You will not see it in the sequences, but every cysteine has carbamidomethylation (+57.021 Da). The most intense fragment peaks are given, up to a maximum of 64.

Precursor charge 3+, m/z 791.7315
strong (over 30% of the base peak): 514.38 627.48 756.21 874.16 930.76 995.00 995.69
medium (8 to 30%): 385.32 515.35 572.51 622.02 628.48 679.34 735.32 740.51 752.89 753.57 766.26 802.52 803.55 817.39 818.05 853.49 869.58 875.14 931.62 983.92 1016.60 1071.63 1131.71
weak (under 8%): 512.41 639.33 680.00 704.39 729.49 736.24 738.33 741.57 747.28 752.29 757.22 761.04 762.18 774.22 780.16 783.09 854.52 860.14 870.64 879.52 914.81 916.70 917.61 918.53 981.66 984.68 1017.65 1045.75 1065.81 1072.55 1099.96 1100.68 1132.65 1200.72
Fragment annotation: y3 at 385.32; y4 at 514.38; y5 at 627.48; y6 at 740.51; y7 at 869.58; y8 at 1016.60; y9 at 1131.71; b8 at 802.52; b11++ at 572.51; b12++ at 622.02; b13++ at 679.34; b14++ at 752.89; b15++ at 817.39; b16++ at 874.16; b17++ at 930.76; b18++ at 995.00; y4 isotope at 515.35; y5 isotope at 628.48; y6 isotope at 741.57; b8 isotope at 803.55; y7 isotope at 870.64; y8 isotope at 1017.65; y9 isotope at 1132.65
Top candidate: SHHNVGGLPEDVDFELIEPLR
Confidence in the match: 99%
Close rivals: none in contention
Molecular formula: C105H161N29O34 | Mass error: -1.4 ppm | Intensity explained: 57% | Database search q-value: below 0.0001 | Precursor neutral mass: 2372.173 Da | Order taken from the database: S1-L8, P9-D11, P19-R21

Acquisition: The sample material stems from Eubacterium limosum. Conditions of this sample: strain: ATCC 8486; material: cells; medium: defined medium with 50 mM proline betaine; treatment: growth substrate proline betaine. Protein cleavage by trypsin. Instrument = Orbitrap Fusion. Low-resolution MS/MS; allow 0.5 m/z on fragment masses.